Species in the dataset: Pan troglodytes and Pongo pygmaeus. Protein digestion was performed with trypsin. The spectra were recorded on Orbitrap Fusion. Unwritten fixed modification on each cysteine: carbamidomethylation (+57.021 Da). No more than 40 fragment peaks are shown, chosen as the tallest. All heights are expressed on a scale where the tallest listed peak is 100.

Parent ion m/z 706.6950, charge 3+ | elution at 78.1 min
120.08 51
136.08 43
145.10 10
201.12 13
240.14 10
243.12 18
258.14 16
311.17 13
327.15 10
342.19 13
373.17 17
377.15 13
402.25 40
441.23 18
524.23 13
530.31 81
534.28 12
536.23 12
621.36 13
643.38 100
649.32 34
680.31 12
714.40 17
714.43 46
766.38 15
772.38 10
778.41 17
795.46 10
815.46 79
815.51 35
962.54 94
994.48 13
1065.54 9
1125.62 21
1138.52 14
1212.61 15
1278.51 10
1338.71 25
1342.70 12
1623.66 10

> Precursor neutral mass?
2117.063 Da, found by subtracting 1.00728 from the m/z and multiplying the difference by 3.

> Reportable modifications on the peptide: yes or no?
None.

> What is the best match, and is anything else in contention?
IDSGLYLGSSYFTAIQNLR, probability 98%

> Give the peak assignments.
120.08: imm. F
136.08: imm. Y
201.12: a2
258.14: SGL internal
373.17: b4
402.25: y3
530.31: y4
643.38: y5
649.32: b6
714.43: y6
815.46: y7
962.54: y8
994.48: y18-NH3^2+
1125.62: y9
1138.52: b11-H2O

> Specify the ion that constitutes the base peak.
That's y5 at m/z 643.38, in other words the last 5 residues (IQNLR), charge 1+.

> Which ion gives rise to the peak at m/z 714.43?
The peak at m/z 714.43 is y6: the last 6 residues (AIQNLR), charge 1+.

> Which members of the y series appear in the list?
y3, y4, y5, y6, y7, y8 and y9.

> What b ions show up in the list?
b4 and b6.